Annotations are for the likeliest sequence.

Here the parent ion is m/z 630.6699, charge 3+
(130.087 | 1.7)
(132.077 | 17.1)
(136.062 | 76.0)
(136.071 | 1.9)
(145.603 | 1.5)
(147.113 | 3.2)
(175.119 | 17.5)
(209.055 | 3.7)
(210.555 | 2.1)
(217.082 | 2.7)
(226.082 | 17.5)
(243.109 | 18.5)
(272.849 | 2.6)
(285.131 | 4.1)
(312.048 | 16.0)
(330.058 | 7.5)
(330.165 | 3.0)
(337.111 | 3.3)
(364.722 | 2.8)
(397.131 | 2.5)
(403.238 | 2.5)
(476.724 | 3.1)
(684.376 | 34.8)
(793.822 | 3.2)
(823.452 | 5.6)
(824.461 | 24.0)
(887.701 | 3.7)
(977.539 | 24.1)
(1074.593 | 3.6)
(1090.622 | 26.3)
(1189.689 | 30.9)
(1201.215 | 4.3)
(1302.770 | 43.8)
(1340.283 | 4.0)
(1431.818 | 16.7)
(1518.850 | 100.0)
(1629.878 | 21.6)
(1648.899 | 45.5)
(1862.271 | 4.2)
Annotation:
175.119: y1
684.376: y6
977.539: y8
1090.622: y9
1189.689: y10
1302.770: y11
1431.818: y12
1518.850: y13
243.109: b2
823.452: y7-NH3
1629.878: y14-H2O
226.082: b2-NH3
217.082: ES internal
330.165: SEL internal
Ranked matches:
1) NQESELVIHRPNGQIR (confidence 99%)
Calculated mass: 1888.9868 Da
Precursor mass error: +0.6 ppm
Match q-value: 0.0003
Precursor neutral mass: 1888.988 Da

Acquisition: enzyme=trypsin.